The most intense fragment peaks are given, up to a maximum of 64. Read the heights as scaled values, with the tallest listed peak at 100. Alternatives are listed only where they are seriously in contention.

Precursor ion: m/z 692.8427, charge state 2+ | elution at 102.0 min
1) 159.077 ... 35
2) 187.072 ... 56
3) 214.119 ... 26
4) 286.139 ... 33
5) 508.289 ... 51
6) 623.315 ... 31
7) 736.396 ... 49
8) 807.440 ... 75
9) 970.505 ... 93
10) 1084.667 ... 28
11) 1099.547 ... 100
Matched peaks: 1099.55 -> y9, 970.51 -> y8, 807.44 -> y7, 187.07 -> b2, 508.29 -> y4, 736.40 -> y6, 159.08 -> a2, 286.14 -> b3, 623.32 -> y5
Candidates, best first:
1. DAVEYALDLGYR (prob. 99%)
Precursor mass error: +2.7 ppm
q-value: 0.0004
Organism: Hypsibius exemplaris
Measured neutral mass: 1383.671 Da
Order not fixed by the main ion series: D1-A2, L9-R12

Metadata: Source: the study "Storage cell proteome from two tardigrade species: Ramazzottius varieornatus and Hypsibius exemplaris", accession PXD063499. Species in the dataset: Ramazzottius varieornatus and Hypsibius exemplaris. Sample details: material: storage cells; treatment: starved 48 h. Digestion enzyme: trypsin. Spectra were acquired by HCD fragmentation; the instrument was Orbitrap Exploris 480.